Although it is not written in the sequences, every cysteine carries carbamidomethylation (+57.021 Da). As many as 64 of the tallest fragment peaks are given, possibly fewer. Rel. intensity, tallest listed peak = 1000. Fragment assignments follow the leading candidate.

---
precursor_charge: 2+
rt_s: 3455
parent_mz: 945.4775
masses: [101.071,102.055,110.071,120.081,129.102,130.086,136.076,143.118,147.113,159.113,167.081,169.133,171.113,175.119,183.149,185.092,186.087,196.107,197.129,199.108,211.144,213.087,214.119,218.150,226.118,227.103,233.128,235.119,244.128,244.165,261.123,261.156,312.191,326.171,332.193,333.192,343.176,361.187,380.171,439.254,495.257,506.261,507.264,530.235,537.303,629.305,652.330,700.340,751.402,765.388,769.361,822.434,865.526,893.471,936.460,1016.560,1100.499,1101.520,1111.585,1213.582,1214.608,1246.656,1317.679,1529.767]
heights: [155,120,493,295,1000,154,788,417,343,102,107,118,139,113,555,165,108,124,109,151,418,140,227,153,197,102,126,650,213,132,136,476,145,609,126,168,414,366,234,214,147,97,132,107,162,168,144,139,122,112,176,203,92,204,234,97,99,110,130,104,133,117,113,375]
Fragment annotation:
| m/z | ion |
|---|---|
| 101.071 | imm(Q) |
| 102.055 | imm(E) |
| 120.081 | imm(F) |
| 129.102 | y1-H2O |
| 130.086 | y1-NH3 |
| 147.113 | y1 |
| 196.107 | b2-H2O |
| 214.119 | b2 |
| 218.150 | y2 |
| 333.192 | a3 |
| 343.176 | b3-H2O |
| 361.187 | b3 |
| 765.388 | y14++ |
| 1016.560 | y9 |
| 1246.656 | y11 |
| 1317.679 | y12 |
| 1529.767 | y14 |
Sequence: [+27.9949]-GKFPDATETDLQELVAK
Confidence in the match: 30%
Observed mass: 1888.940 Da

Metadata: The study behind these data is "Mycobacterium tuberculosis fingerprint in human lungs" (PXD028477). The study's record names Homo sapiens and Mycobacterium tuberculosis H37Rv. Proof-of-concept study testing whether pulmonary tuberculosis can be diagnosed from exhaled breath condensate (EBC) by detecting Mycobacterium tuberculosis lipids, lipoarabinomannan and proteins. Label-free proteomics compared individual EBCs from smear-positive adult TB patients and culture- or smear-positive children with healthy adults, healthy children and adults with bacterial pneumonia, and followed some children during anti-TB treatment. Experimental condition: material: exhaled breath condensate; extract: total protein, trypsin digest. Protease: trypsin. Run on Q Exactive HF-X.